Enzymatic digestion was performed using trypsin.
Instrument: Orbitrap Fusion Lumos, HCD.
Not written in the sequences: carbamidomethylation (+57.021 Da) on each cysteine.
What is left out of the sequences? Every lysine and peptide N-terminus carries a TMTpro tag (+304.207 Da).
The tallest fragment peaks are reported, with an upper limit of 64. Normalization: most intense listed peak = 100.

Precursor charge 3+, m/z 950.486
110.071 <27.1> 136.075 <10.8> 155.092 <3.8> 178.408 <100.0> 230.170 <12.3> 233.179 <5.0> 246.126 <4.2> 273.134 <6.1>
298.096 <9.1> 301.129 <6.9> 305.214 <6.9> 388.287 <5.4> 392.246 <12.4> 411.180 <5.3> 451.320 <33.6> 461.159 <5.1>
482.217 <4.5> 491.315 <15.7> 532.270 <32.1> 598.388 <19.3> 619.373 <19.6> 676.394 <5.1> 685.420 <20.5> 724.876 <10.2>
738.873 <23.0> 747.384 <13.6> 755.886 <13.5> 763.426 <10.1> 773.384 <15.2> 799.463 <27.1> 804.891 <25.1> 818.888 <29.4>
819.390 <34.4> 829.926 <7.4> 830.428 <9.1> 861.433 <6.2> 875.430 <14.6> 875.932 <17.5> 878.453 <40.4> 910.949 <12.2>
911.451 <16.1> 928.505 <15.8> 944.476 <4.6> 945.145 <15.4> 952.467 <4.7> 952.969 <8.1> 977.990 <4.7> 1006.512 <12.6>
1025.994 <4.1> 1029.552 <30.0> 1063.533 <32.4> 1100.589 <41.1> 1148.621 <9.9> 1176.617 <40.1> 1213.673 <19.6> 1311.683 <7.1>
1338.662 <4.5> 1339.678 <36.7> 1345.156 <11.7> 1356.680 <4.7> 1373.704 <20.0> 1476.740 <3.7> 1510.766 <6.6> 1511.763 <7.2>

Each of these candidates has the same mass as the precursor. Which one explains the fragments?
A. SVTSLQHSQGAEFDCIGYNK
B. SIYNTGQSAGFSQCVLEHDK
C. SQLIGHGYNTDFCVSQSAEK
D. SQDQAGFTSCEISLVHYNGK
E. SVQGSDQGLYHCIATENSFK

SVQGSDQGLYHCIATENSFK (E). The counts of b and y ions that match are 3 for A, 2 for B, 2 for C, 2 for D and 27 for E.

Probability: 0.99
Assigned peaks: 110.071 Imm-H, 136.075 Imm-Y, 273.134 internal-YH-28, 298.096 internal-HC, 301.129 internal-YH, 305.214 whole tag, 392.246 b1, 411.180 internal-HCI, 451.320 y1, 461.159 internal-YHC, 482.217 internal-HCIA, 491.315 b2, 598.388 y2, 619.373 b3, 676.394 b4, 685.420 y3, 738.873 b11^2, 755.886 y10^2, 763.426 b5, 799.463 y4, 818.888 b12^2, 819.390 b12^2 13C, 861.433 b6-17, 875.430 b13^2, 875.932 b13^2 13C, 878.453 b6, 910.949 b14^2, 911.451 b14^2 13C, 928.505 y5, 944.476 prec-18^3, 952.467 b15-18^2, 952.969 b15-18^2 13C, 977.990 y14-17^2, 1006.512 b7, 1025.994 b16^2, 1029.552 y6, 1063.533 b8, 1100.589 y7, 1148.621 a9, 1176.617 b9, 1213.673 y8, 1311.683 a10, 1339.678 b10, 1356.680 y9-17, 1373.704 y9, 1476.740 b11, 1510.766 y10, 1511.763 y10 13C